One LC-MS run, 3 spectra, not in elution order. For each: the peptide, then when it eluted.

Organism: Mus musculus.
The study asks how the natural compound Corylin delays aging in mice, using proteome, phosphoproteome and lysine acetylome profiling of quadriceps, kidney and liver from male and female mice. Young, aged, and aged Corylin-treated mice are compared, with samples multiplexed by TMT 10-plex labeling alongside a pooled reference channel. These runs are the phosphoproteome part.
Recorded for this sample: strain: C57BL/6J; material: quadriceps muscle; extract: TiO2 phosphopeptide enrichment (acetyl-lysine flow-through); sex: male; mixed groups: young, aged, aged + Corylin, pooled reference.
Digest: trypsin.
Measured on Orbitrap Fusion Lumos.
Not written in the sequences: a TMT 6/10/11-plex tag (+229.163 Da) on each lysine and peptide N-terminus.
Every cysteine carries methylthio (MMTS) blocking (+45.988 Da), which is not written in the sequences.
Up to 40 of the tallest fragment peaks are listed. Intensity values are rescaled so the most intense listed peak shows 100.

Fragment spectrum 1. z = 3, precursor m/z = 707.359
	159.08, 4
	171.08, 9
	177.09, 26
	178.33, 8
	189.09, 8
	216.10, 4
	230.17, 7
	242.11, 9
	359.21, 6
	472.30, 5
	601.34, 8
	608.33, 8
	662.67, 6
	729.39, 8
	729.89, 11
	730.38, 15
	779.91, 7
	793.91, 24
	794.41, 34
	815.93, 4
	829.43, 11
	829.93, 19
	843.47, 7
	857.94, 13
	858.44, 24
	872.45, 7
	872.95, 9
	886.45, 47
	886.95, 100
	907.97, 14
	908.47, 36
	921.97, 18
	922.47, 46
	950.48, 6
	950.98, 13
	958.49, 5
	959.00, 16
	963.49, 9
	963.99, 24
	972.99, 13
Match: ELEEISERLEEAGGATSA, 0.99
Fragment assignments:
* 177.09 = y2
* 359.21 = b1
* 472.30 = b2
* 601.34 = b3
* 730.38 = b4
* 843.47 = b5
* 608.33 = b8++
* 729.39 = b10++
* 793.91 = b11++
* 829.43 = b12++
* 857.94 = b13++
* 886.45 = b14++
* 921.97 = b15++
* 159.08 = y2-H2O
* 963.49 = b16-H2O++
* 963.99 = b16-NH3++
* 230.17 = intact tag
* 729.89 = b10++ iso1
* 794.41 = b11++ iso1
* 829.93 = b12++ iso1
* 858.44 = b13++ iso1
* 886.95 = b14++ iso1
Eluted at 69.0 min

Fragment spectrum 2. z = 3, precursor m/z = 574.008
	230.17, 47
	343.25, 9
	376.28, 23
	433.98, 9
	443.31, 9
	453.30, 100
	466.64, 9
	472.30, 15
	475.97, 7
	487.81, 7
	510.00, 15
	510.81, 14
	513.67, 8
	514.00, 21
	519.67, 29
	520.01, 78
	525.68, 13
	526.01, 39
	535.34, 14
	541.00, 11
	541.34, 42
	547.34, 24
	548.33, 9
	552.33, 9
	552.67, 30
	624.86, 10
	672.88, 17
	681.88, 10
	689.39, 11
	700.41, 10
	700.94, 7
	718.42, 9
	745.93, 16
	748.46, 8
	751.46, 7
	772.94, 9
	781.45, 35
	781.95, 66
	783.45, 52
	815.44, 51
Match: LEVEN[+0.9840]KGDK, 0.99
Fragment assignments:
* 376.28 = y1
* 548.33 = y3
* 453.30 = y4++
* 510.81 = y5++
* 624.86 = y7++
* 689.39 = y8++
* 343.25 = b1
* 472.30 = b2
* 700.41 = b4
* 815.44 = b5
* 672.88 = b8++
* 230.17 = intact tag
Eluted at 37.0 min

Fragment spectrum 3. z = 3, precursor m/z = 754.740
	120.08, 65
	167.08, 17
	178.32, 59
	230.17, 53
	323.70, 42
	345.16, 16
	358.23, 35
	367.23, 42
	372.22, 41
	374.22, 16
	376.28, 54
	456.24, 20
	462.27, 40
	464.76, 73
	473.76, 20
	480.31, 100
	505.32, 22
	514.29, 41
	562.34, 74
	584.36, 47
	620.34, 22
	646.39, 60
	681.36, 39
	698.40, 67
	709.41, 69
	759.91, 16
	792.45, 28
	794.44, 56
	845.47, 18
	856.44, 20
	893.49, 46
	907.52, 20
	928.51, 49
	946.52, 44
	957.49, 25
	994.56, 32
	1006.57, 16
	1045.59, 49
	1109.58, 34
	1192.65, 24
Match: SGPINFTVFLTM[+15.9949]FGEK, 0.99
Fragment assignments:
* 376.28 = y1
* 505.32 = y2
* 562.34 = y3
* 709.41 = y4
* 856.44 = y5
* 957.49 = y6
* 374.22 = b2
* 584.36 = b4
* 698.40 = b5
* 845.47 = b6
* 946.52 = b7
* 1045.59 = b8
* 1192.65 = b9
* 792.45 = y5-CH4SO
* 893.49 = y6-CH4SO
* 1006.57 = y7-CH4SO
* 928.51 = b7-H2O
* 120.08 = imm F
* 230.17 = intact tag
Eluted at 83.7 min